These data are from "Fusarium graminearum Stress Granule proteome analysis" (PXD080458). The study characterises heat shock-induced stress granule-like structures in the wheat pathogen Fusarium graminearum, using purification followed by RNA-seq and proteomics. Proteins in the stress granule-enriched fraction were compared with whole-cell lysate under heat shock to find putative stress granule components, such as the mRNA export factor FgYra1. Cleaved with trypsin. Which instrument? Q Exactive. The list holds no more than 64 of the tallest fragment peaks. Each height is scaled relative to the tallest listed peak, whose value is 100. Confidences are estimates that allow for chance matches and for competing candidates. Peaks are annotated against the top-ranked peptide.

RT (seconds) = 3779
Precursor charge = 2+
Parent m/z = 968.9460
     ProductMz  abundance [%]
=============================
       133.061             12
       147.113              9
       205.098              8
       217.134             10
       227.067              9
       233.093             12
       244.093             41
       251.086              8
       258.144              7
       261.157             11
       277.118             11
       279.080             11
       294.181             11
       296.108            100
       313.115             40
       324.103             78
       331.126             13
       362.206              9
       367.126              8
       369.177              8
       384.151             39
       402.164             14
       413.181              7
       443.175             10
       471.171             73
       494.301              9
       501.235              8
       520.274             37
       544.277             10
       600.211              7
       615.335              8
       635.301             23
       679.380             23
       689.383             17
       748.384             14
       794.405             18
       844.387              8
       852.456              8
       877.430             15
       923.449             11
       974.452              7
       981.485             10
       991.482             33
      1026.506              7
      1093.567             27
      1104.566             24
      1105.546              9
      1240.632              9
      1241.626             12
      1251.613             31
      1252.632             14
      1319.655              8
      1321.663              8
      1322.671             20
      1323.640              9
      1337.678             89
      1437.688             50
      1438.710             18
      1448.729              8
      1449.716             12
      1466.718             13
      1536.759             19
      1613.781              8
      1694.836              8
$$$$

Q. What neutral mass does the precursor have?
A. 1935.877 Da, obtained as 2 × (m/z − 1.00728).

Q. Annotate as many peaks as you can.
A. 147.113 -> y1, 205.098 -> int. FG, 277.118 -> int. FE, 294.181 -> y2, 296.108 -> a2, 324.103 -> b2, 443.175 -> a3, 471.171 -> b3, 494.301 -> y4, 544.277 -> int. PFGLE, 600.211 -> b4, 679.380 -> y6, 794.405 -> y7, 923.449 -> y8, 1093.567 -> y10, 1240.632 -> y11, 1241.626 -> y11 iso1, 1319.655 -> y12-H2O, 1337.678 -> y12, 1466.718 -> y13, 1613.781 -> y14

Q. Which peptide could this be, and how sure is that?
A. C[+57.0215]YFEPFGLEDGQSLFK, probability 99%

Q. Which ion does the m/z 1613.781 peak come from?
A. Assignment for m/z 1613.781: y14, i.e. the last 14 residues (FEPFGLEDGQSLFK), charge 1+.

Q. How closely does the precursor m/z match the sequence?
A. +3.2 ppm, based on a calculated m/z of 968.9429.

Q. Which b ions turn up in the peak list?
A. b2, b3 and b4.

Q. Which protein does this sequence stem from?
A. Uncharacterized protein (MDCFG202_LOCUS307122, A0A9N8RFR3, Gibberella zeae), residues 37 to 52 (not unique: other genes encoding it, 1).